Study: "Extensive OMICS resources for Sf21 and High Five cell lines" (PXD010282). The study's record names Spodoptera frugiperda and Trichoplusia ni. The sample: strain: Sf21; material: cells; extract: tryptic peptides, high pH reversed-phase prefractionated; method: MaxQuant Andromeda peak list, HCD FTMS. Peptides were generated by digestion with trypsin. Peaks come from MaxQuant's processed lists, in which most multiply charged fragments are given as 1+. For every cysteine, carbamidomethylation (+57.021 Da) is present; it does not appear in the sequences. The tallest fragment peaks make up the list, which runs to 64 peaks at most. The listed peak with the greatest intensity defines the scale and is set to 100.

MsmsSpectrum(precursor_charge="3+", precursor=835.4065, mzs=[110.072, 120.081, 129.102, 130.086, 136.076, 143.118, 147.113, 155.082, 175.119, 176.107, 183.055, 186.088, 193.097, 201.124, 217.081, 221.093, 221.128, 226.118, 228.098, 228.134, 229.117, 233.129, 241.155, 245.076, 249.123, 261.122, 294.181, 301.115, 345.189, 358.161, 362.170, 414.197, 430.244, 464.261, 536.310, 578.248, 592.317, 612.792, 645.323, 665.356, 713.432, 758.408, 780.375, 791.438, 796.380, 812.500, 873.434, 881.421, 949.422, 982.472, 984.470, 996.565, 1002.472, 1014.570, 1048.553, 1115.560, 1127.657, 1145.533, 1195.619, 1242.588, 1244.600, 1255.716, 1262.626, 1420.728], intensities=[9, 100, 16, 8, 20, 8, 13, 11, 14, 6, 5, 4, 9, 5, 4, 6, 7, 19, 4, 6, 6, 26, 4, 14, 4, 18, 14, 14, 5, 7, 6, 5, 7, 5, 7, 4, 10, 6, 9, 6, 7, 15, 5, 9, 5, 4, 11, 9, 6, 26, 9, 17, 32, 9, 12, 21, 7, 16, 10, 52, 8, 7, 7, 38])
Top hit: KSETQAIDELFPYTTDELEFK (prob. 0.99)
Modified residues: none | Precursor error: -1.2 ppm | Backbone bonds with an ion: 14 of 20 | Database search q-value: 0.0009
Annotated peaks: 120.08 imm. F, 129.10 y(1)-18, 130.09 y(1)-17, 136.08 imm. Y, 147.11 y(1), 201.12 int(ID-28), 217.08 int(SE), 229.12 int(ID), 233.13 int(PY-28), 245.08 int(DE), 261.12 int(PY), 294.18 y(2), 358.16 int(IDE), 362.17 int(PYT), 536.31 y(4), 578.25 int(PYTTD), 612.79 y(10)-18^2, 645.32 b(6), 665.36 y(5), 758.41 b(7), 780.38 y(6), 873.43 b(8), 881.42 y(7), 982.47 y(8), 984.47 b(9)-18, 1002.47 b(9), 1115.56 b(10), 1145.53 y(9), 1242.59 y(10), 1244.60 b(11)-18, 1262.63 b(11)